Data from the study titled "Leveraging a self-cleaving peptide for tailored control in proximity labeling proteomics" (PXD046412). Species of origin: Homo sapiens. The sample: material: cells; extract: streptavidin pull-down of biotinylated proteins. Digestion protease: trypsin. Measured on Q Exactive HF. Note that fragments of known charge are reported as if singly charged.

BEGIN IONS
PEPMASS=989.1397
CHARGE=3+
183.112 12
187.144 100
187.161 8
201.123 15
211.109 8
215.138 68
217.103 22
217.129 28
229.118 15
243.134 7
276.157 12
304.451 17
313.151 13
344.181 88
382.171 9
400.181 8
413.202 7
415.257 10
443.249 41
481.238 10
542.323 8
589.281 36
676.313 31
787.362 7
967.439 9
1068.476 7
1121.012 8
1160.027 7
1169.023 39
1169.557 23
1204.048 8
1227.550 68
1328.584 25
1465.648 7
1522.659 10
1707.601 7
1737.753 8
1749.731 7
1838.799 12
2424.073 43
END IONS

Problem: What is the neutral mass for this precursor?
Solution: Computed: 2964.397 Da. Method: (m/z − 1.00728) × 3.

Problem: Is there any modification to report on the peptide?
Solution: Negative.

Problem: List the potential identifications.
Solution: TLEVVSPSQSVTGSAGHTPYYQSPTDEK - very high

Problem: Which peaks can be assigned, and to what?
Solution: VT-H2O internal 183.112, a2 187.144, VT internal 201.123, EV-H2O internal 211.109, b2 215.138, EV internal 229.118, LE internal 243.134, y2 276.157, PSQ internal 313.151, b3 344.181, SPSQ internal 400.181, a4 415.257, b4 443.249, b5 542.323, y5 589.281, y6 676.313, y7-NH3 787.362, y8 967.439, y20-NH3^2 1068.476, y22-H2O^2 1160.027, y22^2 1169.023, y23-NH3^2 1204.048, y10 1227.550, y11 1328.584, y12 1465.648, y13 1522.659, y16 1737.753, y17 1838.799, y23 2424.073

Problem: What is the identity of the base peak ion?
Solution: At m/z 187.144 the ion is a2, which denotes the first 2 residues (TL), charge 1+, minus CO.

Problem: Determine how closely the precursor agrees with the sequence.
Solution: Against the calculated m/z of 989.1402, the error is -0.5 ppm.